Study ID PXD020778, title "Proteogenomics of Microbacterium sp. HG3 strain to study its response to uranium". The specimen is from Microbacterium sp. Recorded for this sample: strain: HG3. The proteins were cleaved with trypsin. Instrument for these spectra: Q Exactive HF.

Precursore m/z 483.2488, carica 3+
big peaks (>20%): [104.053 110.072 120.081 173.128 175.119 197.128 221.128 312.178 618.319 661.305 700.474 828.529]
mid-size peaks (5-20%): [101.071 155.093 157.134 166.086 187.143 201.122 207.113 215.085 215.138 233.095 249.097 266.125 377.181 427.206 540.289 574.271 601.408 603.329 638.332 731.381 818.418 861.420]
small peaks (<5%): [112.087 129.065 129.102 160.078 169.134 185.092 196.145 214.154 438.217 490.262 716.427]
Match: QLMTLSLSFDHR, very high, 99%
Modified residues: none
Share of listed intensity explained: 66%
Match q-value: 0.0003
Neutral mass: 1446.725 Da
Order taken from the database: Q1-L5, S6-L7
Annotation:
a1: 101.07
imm(M): 104.05
imm(H): 110.07
imm(R-NH3): 112.09
imm(F): 120.08
int. LS-CO: 173.13
y1: 175.12
int. TL-CO: 187.14
int. TL-H2O: 197.13
int. LS: 201.12
a2: 214.15
int. MT-H2O: 215.09
int. TL: 215.14
int. MT: 233.10
y2: 312.18
y3: 427.21
y4: 574.27
y5: 661.31
y7: 861.42